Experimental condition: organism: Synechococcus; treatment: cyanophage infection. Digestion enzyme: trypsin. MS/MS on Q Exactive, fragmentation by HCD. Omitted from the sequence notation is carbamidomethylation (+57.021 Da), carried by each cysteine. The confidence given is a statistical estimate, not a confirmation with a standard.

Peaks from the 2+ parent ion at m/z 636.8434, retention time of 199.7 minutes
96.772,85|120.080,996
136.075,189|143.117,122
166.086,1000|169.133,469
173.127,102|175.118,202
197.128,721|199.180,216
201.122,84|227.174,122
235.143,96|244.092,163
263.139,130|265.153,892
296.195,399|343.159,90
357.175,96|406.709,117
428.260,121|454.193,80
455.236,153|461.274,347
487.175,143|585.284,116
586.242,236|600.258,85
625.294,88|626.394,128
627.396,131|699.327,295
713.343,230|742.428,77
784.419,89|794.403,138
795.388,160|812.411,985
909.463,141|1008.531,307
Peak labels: 166.09 y(1), 120.08 imm. F, 812.41 b(7), 265.15 y(2), 197.13 int(VP), 169.13 int(VP-CO), 296.20 int(VPV), 461.27 y(4), 1008.53 b(9), 713.34 b(6), 199.18 a(2), 244.09 int(DQ), 795.39 b(7)-NH3, 487.18 int(DQDQ), 909.46 b(8), 794.40 b(7)-H2O, 227.17 b(2), 585.28 b(5), 357.18 int(IDQ), 343.16 int(DQV), 784.42 a(7)
Peptide call: LIDQDQVPVVF
P(correct): 99%
Also possible: none
Mods: none; Chemical formula: C59H93N13O18; Error: -3.1 ppm; Explained intensity: 76%; Neutral mass: 1271.672 Da